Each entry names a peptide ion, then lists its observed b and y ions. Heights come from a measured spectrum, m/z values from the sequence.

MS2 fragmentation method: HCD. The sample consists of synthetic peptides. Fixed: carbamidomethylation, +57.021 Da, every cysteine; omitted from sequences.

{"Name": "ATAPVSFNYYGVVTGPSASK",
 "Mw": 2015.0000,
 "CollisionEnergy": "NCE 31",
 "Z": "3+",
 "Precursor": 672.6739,
 "mz_array": [647.336, 546.288, 746.404, 902.494, 244.129, 173.092, 489.267, 147.113, 234.145, 951.457, 1065.557, 341.182, 1171.542, 788.394, 305.182, 527.282, 324.172, 886.946, 845.473, 745.370, 373.706, 838.420, 273.648, 392.214, 1470.726, 1489.732, 1342.664, 614.814, 1228.621, 153.095],
 "intensity_array": [1000, 780, 666, 619, 370, 311, 298, 236, 187, 159, 143, 105, 104, 104, 103, 102, 71, 63, 40, 38, 37, 33, 30, 27, 24, 23, 21, 16, 14, 11],
 "ann": ["y7", "y6", "y8", "y10", "b3", "b2", "y5", "y1", "y2", "b9", "y11", "b4", "b11", "b8", "y3", "b6", "y7²⁺", "y17²⁺", "y9", "y14²⁺", "y8²⁺", "y16²⁺", "y6²⁺", "y4", "b14", "y14", "y13", "y12²⁺", "y12", "y3²⁺"]}

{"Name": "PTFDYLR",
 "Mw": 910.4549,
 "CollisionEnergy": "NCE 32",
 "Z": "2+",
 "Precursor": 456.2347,
 "mz_array": [814.409, 713.362, 199.108, 451.266, 566.293, 175.119, 461.203, 288.203, 737.350, 624.266, 346.176, 357.184],
 "intensity_array": [1000, 895, 385, 368, 300, 211, 54, 50, 10, 9, 5, 2],
 "ann": ["y6", "y5", "b2", "y3", "y4", "y1", "b4", "y2", "b6", "b5", "b3", "y5²⁺"]}

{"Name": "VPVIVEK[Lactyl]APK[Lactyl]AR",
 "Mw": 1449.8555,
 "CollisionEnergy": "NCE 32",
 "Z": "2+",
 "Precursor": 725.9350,
 "mz_array": [175.119, 197.128, 814.478, 614.362, 543.325, 943.521, 296.197, 409.281, 1042.589, 1155.673, 246.156, 637.392, 508.349, 1005.598, 1254.742],
 "intensity_array": [1000, 842, 419, 410, 369, 366, 321, 260, 175, 148, 140, 64, 33, 20, 8],
 "ann": ["y1", "b2", "y6", "y5", "y4", "y7", "b3", "b4", "y8", "y9", "y2", "b6", "b5", "b9", "y10"]}

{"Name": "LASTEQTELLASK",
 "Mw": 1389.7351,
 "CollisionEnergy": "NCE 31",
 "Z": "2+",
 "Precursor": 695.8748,
 "mz_array": [185.128, 305.182, 761.440, 889.499, 1206.621, 234.145, 1018.542, 147.113, 418.266, 531.350, 1119.589, 272.160, 660.393, 1277.658, 502.251, 973.484, 603.814, 381.224, 860.400, 639.333, 445.253, 509.774, 630.309, 1086.568, 1157.605],
 "intensity_array": [1000, 644, 621, 527, 509, 498, 408, 328, 318, 236, 229, 186, 164, 137, 123, 80, 65, 60, 59, 53, 51, 49, 45, 21, 17],
 "ann": ["b2", "y3", "y7", "y8", "y11", "y2", "y9", "y1", "y4", "y5", "y10", "b3", "y6", "y12", "b5", "b9", "y11²⁺", "y7²⁺", "b8", "y12²⁺", "y8²⁺", "y9²⁺", "b6", "b10", "b11"]}

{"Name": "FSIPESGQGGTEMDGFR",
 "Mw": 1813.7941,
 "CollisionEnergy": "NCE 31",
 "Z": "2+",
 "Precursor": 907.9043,
 "mz_array": [734.312, 1467.617, 379.209, 1241.521, 969.409, 175.119, 1154.490, 235.108, 625.276, 1097.468, 754.319, 494.236, 1370.564, 348.192, 912.388, 790.854, 621.264, 855.367, 445.245, 846.399, 1493.621, 1321.573, 1640.690, 1667.733, 1061.490],
 "intensity_array": [1000, 681, 646, 557, 543, 469, 284, 268, 168, 168, 157, 126, 108, 94, 68, 58, 40, 31, 30, 29, 11, 10, 10, 7, 3],
 "ann": ["y14²⁺", "y14", "y3", "y12", "y9", "y1", "y11", "b2", "y5", "y10", "y6", "y4", "y13", "b3", "y8", "y15²⁺", "y12²⁺", "y7", "b4", "b8", "b15", "b13", "b16", "y16", "b11"]}

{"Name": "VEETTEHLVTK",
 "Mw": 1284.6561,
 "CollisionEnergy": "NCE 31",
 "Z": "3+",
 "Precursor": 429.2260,
 "mz_array": [229.118, 147.113, 248.160, 529.280, 464.759, 928.510, 827.462, 597.372, 414.235, 347.229, 593.801, 460.313, 726.414, 363.711, 358.161, 299.190, 939.442, 826.358, 413.682, 470.225, 1057.552],
 "intensity_array": [1000, 470, 312, 228, 148, 147, 111, 103, 85, 81, 74, 71, 52, 49, 49, 41, 34, 9, 8, 4, 2],
 "ann": ["b2", "y1", "y2", "y9²⁺", "y8²⁺", "y8", "y7", "y5", "y7²⁺", "y3", "y10²⁺", "y4", "y6", "y6²⁺", "b3", "y5²⁺", "b8", "b7", "b7²⁺", "b8²⁺", "y9"]}

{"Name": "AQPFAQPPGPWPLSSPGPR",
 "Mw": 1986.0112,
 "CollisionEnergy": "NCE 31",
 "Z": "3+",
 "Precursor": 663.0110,
 "mz_array": [672.857, 810.447, 444.224, 515.261, 200.103, 175.119, 600.310, 405.727, 624.330, 426.246, 1344.706, 643.320, 1247.653, 713.394, 894.447, 740.373, 513.278, 272.172, 1150.600, 1093.579, 547.293, 1177.579, 991.500, 996.526, 297.156, 329.193, 165.100, 772.404, 1543.802],
 "intensity_array": [1000, 822, 462, 369, 335, 331, 330, 326, 233, 227, 188, 158, 143, 95, 90, 86, 84, 83, 81, 58, 48, 43, 33, 30, 28, 20, 19, 12, 12],
 "ann": ["y13²⁺", "y8", "b4", "b5", "b2", "y1", "y6", "y8²⁺", "y12²⁺", "y4", "y13", "b6", "y12", "y7", "b9", "b7", "y5", "y2", "y11", "y10", "y10²⁺", "b11", "b10", "y9", "b3", "y3", "y3²⁺", "y15²⁺", "y15"]}